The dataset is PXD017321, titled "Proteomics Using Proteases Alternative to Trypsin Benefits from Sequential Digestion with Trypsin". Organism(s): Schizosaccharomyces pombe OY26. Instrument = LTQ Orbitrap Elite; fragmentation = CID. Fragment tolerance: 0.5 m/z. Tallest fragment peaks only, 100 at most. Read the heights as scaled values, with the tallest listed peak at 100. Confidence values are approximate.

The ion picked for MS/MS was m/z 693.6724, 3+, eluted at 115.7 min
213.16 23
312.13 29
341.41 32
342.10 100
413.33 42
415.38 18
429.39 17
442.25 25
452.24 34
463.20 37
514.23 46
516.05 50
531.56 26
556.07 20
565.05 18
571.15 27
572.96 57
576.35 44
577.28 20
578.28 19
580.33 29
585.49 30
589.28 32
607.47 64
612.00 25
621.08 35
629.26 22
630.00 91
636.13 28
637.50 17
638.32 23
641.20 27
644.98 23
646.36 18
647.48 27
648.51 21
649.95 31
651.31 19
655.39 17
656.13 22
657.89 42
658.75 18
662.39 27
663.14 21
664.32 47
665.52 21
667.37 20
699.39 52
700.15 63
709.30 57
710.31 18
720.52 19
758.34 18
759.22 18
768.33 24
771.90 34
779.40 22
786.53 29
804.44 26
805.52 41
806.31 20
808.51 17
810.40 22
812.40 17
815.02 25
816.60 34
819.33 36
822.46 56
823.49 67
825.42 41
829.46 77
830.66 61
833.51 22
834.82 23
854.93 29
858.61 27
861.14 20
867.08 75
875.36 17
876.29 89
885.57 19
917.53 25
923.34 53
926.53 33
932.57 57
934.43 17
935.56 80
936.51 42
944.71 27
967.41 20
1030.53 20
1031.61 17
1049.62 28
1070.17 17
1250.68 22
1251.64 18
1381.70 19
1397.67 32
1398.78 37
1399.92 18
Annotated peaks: 213.16 -> y2+, 413.33 -> y4+, 514.23 -> y5+, 585.49 -> y6+, 829.46 -> y8+, 415.38 -> y8++, 1030.53 -> y10+, 516.05 -> y10++, 572.96 -> y11++, 629.26 -> y12++, 875.36 -> y16++, 709.30 -> b6+, 822.46 -> b7+, 935.56 -> b8+, 1049.62 -> b9+, 1250.68 -> b11+, 1397.67 -> b12+, 699.39 -> b12++, 804.44 -> b7-H2O+, 917.53 -> b8-H2O+, 710.31 -> b6+ isotope, 936.51 -> b8+ isotope, 1251.64 -> b11+ isotope
Putative IDs:
1. DTLTDYLLNSNFPATSIHG	99%
Modified residues: none
Molecular formula: C92H139N23O32
Monoisotopic mass: 2077.9956 Da
Backbone bonds with an ion: 11 of 18
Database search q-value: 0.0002
From protein: ATP-dependent RNA helicase ded1 (ded1, O13370)
Taxon: Schizosaccharomyces pombe
Neutral mass: 2077.995 Da
Residues the ladder does not order: D1-L3, T4-Y6, S10-N11, S16-I17, H18-G19